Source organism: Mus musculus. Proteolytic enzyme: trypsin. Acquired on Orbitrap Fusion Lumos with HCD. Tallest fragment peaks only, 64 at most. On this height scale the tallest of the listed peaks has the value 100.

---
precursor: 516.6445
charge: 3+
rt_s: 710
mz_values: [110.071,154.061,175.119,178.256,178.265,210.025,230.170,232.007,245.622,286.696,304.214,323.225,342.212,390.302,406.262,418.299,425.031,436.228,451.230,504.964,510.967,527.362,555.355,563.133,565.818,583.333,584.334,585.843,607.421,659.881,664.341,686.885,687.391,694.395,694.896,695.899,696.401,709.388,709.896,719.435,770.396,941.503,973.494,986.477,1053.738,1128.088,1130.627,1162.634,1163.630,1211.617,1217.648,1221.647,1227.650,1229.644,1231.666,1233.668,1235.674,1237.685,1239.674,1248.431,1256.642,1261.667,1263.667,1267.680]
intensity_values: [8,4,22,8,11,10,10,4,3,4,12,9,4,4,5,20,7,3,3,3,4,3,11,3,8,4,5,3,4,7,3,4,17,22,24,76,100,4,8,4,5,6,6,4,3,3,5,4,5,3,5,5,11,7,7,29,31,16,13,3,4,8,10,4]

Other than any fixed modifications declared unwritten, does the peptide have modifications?
Yes, as follows: a TMTpro tag on the N-terminus and a TMTpro tag on K6.

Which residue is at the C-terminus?
Arginine [R].

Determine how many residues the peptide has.
Its length is 7 residues.

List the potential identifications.
#1 (+304.21)-IHQEEK(+304.21)R [0.85]

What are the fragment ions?
imm. H (110.071) | y1 (175.119) | y2++ (304.214) | b3++ (342.212) | a1 (390.302) | b1 (418.299) | parent-NH3+++ (510.967) | a2 (527.362) | b2 (555.355) | y6++ (565.818) | y2 (607.421) | y3-NH3 (719.435) | b5 (941.503) | y6 (1130.627)